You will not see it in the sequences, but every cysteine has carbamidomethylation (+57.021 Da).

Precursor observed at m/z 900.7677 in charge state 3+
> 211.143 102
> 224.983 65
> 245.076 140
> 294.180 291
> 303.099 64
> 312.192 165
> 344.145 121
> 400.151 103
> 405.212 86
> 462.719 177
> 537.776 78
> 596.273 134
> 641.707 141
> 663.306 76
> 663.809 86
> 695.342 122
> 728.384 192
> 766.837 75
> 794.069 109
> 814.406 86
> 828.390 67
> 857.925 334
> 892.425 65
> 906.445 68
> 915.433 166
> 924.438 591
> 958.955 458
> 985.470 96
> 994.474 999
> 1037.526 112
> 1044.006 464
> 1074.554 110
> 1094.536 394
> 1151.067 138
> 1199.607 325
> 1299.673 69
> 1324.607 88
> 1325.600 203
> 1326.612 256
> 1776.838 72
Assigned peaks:
m/z 1074.554: y11
m/z 537.776: y11²⁺
m/z 1299.673: y14
m/z 728.384: y15²⁺
m/z 814.406: y17²⁺
m/z 857.925: y18²⁺
m/z 915.433: y19²⁺
m/z 958.955: y20²⁺
m/z 994.474: y21²⁺
m/z 1044.006: y22²⁺
m/z 1094.536: y23²⁺
m/z 1151.067: y24²⁺
m/z 1199.607: y25²⁺
m/z 303.099: b2
m/z 400.151: b3
m/z 906.445: y19-H2O²⁺
m/z 985.470: y21-H2O²⁺
m/z 596.273: b5-H2O
m/z 695.342: b6-H2O
m/z 1776.838: b18-H2O
m/z 211.143: int(PL)
m/z 294.180: int(PLT-H2O)
m/z 312.192: int(PLT)
Potential peptides:
* (+42.01)-MEPLTVASDSGDRPGAPATSGLSASQR | very likely
Modifications: acetylation on the N-terminus | Molecular formula: C110H182N34O43S | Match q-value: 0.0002 | Taxon: Canis lupus

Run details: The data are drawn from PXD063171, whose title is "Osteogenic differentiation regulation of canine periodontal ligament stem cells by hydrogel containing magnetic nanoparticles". Sample organism: Canis lupus lupus. Experimental condition: material: periodontal ligament stem cells. Protease for the digest: trypsin. Spectra were acquired on Q Exactive.